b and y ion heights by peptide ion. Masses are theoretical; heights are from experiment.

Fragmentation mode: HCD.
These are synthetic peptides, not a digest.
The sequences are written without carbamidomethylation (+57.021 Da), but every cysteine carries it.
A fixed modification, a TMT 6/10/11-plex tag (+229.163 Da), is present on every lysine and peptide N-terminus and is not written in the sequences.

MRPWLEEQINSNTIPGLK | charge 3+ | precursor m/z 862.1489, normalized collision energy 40
322.2206 6 y4(2+)
361.2107 3 b1
376.2757 54 y1
400.7256 2 b4(2+)
486.3080 4 y7(2+)
489.3598 13 y2
517.3118 8 b2
521.7889 9 b6(2+)
546.3813 29 y3
586.3102 18 b7(2+)
643.4340 100 y4
650.3395 32 b8(2+)
706.8815 7 b9(2+)
756.5181 4 y5
763.9030 11 b10(2+)
800.4439 2 b4
807.4190 4 b11(2+)
864.4405 4 b12(2+)
913.5280 2 b5
1042.5706 5 b6
1171.6132 12 b7
1299.6718 10 b8
1412.7557 2 b9

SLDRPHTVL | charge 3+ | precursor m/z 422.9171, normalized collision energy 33
132.1019 14 y1
231.1703 7 y2
317.2022 2 b1
351.2108 9 b4(2+)
399.7372 7 b5(2+)
430.2863 2 b2
468.2667 100 b6(2+)
469.2769 10 y4
518.7905 38 b7(2+)
545.3132 14 b3
568.3247 11 b8(2+)
701.4144 2 b4

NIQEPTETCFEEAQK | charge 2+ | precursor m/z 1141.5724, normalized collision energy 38
344.2131 100 b1
376.2757 45 y1
457.2972 56 b2
504.3343 29 y2
575.3714 38 y3
585.3558 76 b3
704.4140 21 y4
714.3984 65 b4
811.4511 4 b5
833.4566 13 y5
912.4988 5 b6
980.5250 9 y6
1041.5414 8 b7
1140.5557 9 y7
1241.6034 10 y8
1302.6198 2 b9
1370.6460 3 y9
1471.6936 2 y10
1568.7463 12 y11
1697.7889 2 y12
1707.7733 2 b12

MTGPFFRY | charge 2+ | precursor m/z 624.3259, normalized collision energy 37
182.0812 20 y1
338.1823 7 y2
361.2107 40 b1
462.2584 25 b2
485.2507 7 y3
519.2798 100 b3
533.7889 24 b7(2+)
616.3326 10 b4
729.3719 11 y5
763.4010 98 b5
786.3933 22 y6
887.4410 39 y7
910.4694 24 b6

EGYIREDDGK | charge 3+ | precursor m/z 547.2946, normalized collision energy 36
359.2128 8 b1
376.2757 28 y1
416.2343 7 b2
424.7450 14 b5(2+)
433.2972 70 y2
489.2663 6 b6(2+)
531.2931 8 y7(2+)
546.7798 100 b7(2+)
548.3242 57 y3
579.2976 36 b3
604.2933 65 b8(2+)
641.3354 18 y9(2+)
663.3511 16 y4
692.3817 15 b4
792.3937 14 y5
1207.5792 2 b8

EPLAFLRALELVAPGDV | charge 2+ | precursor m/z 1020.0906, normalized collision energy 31
359.2128 54 b1
387.1874 69 y4
458.2245 35 y5
640.3867 4 b4
685.4057 19 b10(2+)
741.9477 23 b11(2+)
787.4551 4 b5
791.4819 62 b12(2+)
827.0005 100 b13(2+)
840.9878 8 y16(2+)
875.5269 8 b14(2+)
904.0376 8 b15(2+)
961.5511 69 b16(2+)
983.5408 8 y10
1252.7260 4 y12
1369.8041 4 b10
1470.8315 4 y14
1581.9565 23 b12
1652.9937 31 b13
1680.9683 35 y16

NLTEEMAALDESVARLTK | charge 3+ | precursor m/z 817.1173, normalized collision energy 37
344.2131 4 b1
376.2757 4 y1
457.2972 2 b2
477.3234 2 y2
502.3267 4 y7(2+)
558.3448 2 b3
566.8480 9 y8(2+)
590.4075 2 y3
687.3875 2 b4
816.4301 6 b5
817.4609 100 y13(2+)
881.9822 2 y14(2+)
946.5035 1 y15(2+)
947.4705 2 b6
997.0273 3 y16(2+)
1018.5077 1 b7
1053.5693 1 y17(2+)
1089.5448 2 b8
1317.6558 1 b10

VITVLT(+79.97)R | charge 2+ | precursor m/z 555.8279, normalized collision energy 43
175.1190 47 y1
329.2386 77 b1
442.3227 59 b2
543.3704 100 b3
642.4388 52 b4
755.5228 10 b5

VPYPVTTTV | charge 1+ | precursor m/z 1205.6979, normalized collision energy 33
219.1339 5 y2
320.1816 2 y3
329.2386 100 b1
421.2293 4 y4
426.2914 15 b2
589.3547 68 b3
617.3505 55 y6
686.4075 4 b4
780.4138 7 y7
785.4759 22 b5
877.4666 36 y8
886.5236 11 b6
987.5712 6 b7
1088.6189 5 b8

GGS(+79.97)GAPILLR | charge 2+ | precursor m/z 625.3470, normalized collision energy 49
175.1190 100 y1
287.1917 14 b1
288.2030 13 y2
306.2156 1 y5(2+)
344.2131 13 b2
401.2871 7 y3
514.3712 1 y4
568.2330 3 b4
611.4239 9 y5
639.2701 13 b5
682.4610 2 y6
739.4825 4 y7

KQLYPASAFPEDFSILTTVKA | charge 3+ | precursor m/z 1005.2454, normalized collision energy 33
358.2470 3 b2(2+)
414.7890 13 b3(2+)
447.3128 28 y2
496.3207 35 b4(2+)
544.8470 4 b5(2+)
546.3813 18 y3
580.3656 20 b6(2+)
587.4281 6 b1
623.8817 43 b7(2+)
647.4290 31 y4
659.4002 100 b8(2+)
715.4867 6 b2
732.9344 86 b9(2+)
748.4766 54 y5
775.4374 8 y12(2+)
781.4608 2 b10(2+)
828.5707 12 b3
845.9821 6 b11(2+)
848.9716 3 y13(2+)
861.5607 56 y6
903.4955 34 b12(2+)
974.6448 16 y7
977.0297 12 b13(2+)
991.6341 35 b4
1012.0511 11 y17(2+)
1020.5458 15 b14(2+)
1061.6768 20 y8
1077.0878 5 b15(2+)
1133.6299 4 b16(2+)
1159.7240 3 b6
1184.1537 1 b17(2+)
1208.7452 11 y9
1246.7560 5 b7
1317.7931 15 b8
1323.7721 5 y10
1452.8147 3 y11
1464.8615 21 b9
1549.8674 22 y12
1696.9359 2 y13

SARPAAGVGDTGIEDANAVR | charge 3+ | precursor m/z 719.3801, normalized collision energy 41
175.1190 61 y1
272.6739 9 b3(2+)
274.1874 7 y2
317.2022 10 b1
345.2245 9 y3
356.7188 3 b5(2+)
388.2393 9 b2
392.2374 4 b6(2+)
420.7481 13 b7(2+)
459.2674 7 y4
470.2823 7 b8(2+)
498.7930 9 b9(2+)
530.3045 99 y5
544.3405 5 b3
556.3065 100 b10(2+)
606.8303 14 b11(2+)
635.3411 82 b12(2+)
645.3315 28 y6
691.8831 23 b13(2+)
712.4304 2 b5
756.4044 18 b14(2+)
774.3741 32 y7
783.4675 3 b6
813.9179 55 b15(2+)
840.4889 6 b7
849.4365 10 b16(2+)
884.9504 1 y18(2+)
887.4581 9 y8
906.4579 9 b17(2+)
920.4690 1 y19(2+)
941.9764 1 b18(2+)
944.4796 23 y9
991.5107 5 b19(2+)
996.5788 3 b9
1045.5272 35 y10
1111.6057 12 b10
1160.5542 5 y11
1212.6534 1 b11
1217.5757 16 y12
1269.6749 8 b12
1316.6440 2 y13
1373.6655 6 y14
1444.7026 3 y15
1515.7397 1 y16
1612.7925 5 y17